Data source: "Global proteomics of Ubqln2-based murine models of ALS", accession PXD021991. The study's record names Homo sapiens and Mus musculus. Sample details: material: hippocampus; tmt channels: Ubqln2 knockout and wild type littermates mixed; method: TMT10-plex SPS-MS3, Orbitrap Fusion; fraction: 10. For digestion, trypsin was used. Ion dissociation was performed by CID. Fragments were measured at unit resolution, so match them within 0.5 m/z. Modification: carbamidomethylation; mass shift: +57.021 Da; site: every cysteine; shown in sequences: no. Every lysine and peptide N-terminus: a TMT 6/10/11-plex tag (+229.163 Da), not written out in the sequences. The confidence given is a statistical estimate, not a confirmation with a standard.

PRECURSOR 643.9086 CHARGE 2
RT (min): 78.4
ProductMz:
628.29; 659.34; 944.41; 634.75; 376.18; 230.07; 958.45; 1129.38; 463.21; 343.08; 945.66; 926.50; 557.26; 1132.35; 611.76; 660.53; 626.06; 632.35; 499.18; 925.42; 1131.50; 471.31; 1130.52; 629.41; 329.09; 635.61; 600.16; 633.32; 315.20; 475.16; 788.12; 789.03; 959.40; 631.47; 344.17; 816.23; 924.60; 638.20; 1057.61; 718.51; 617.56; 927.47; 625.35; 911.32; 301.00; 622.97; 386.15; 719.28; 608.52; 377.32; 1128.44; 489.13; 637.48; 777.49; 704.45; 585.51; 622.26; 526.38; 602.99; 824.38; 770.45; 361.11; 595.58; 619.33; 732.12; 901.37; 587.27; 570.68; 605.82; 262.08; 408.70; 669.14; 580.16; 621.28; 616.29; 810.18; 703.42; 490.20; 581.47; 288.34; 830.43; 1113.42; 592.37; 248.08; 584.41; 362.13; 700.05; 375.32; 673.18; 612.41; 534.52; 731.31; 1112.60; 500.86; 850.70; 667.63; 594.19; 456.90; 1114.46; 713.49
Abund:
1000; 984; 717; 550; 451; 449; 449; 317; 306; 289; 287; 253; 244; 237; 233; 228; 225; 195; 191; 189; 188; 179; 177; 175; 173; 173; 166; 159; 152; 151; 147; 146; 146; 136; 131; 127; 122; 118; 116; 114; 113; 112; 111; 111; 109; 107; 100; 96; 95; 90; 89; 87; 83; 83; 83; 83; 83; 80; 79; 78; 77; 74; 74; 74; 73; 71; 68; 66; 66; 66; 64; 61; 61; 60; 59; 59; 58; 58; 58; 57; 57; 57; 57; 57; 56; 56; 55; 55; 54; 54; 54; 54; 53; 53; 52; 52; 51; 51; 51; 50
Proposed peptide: VGLEPVSK
Probability correct: 0.98
Also possible: none
Chemical formula: C53[13C]8H105N11[15N]2O16
Monoisotopic mass: 1285.8011 Da
Precursor error: +1.2 ppm
Share of listed intensity explained: 36%
Bonds covered: 6 of 7
Protein match: Nucleic acid dioxygenase ALKBH1 (Alkbh1, P0CB42)
Order not shown by the fragments: P5-V6
Fragment ions: b1 = 329.09; y1 = 376.18; y1+i = 377.32; b2 = 386.15; y2 = 463.21; a3 = 471.31; b3 = 499.18; b4 = 628.29; b4+i = 629.41; precursor-H2O²⁺ = 634.75; y4 = 659.34; y4+i = 660.53; y5-H2O = 770.45; b6 = 824.38; y6 = 901.37; b7 = 911.32; y7 = 958.45; y7+i = 959.40